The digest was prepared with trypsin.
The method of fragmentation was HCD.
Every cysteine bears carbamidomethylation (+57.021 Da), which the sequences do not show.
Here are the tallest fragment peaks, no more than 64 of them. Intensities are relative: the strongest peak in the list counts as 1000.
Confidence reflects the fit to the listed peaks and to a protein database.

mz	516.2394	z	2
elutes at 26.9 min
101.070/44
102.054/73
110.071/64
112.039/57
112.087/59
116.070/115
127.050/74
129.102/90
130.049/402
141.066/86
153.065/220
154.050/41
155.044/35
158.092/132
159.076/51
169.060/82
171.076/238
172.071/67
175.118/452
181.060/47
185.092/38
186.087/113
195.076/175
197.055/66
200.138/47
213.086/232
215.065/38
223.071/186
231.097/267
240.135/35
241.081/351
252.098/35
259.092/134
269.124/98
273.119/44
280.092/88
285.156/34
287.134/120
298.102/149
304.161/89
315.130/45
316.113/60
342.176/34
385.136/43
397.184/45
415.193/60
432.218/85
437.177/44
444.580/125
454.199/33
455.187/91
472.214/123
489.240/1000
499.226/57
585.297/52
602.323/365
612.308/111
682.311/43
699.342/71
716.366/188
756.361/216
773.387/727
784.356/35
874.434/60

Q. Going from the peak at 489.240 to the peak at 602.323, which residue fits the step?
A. The gap comes to 113.083. The residue that fits is leucine or isoleucine (L/I), residue mass 113.084.

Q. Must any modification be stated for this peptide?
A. Yes, list acetylation on the N-terminus.

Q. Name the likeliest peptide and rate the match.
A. [Acetyl]-DTGNIGQER
ID confidence: 99%

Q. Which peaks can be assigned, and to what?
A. 101.070 is immonium Q, 102.054 is immonium E, 112.087 is immonium R-NH3, 130.049 is a1, 141.066 is internal-TG-H2O, 158.092 is y1-NH3, 159.076 is internal-TG, 172.071 is internal-GN, 175.118 is y1, 186.087 is internal-GQ, 231.097 is a2, 241.081 is b2-H2O, 259.092 is b2, 273.119 is internal-TGN, 285.156 is internal-GNI, 287.134 is y2-NH3, 298.102 is b3-H2O, 304.161 is y2, 315.130 is internal-GQE, 316.113 is b3, 342.176 is internal-GNIG, 415.193 is y3-NH3, 432.218 is y3, 472.214 is y4-NH3, 489.240 is y4, 585.297 is y5-NH3, 602.323 is y5, 699.342 is y6-NH3, 716.366 is y6, 756.361 is y7-NH3, 773.387 is y7, 874.434 is y8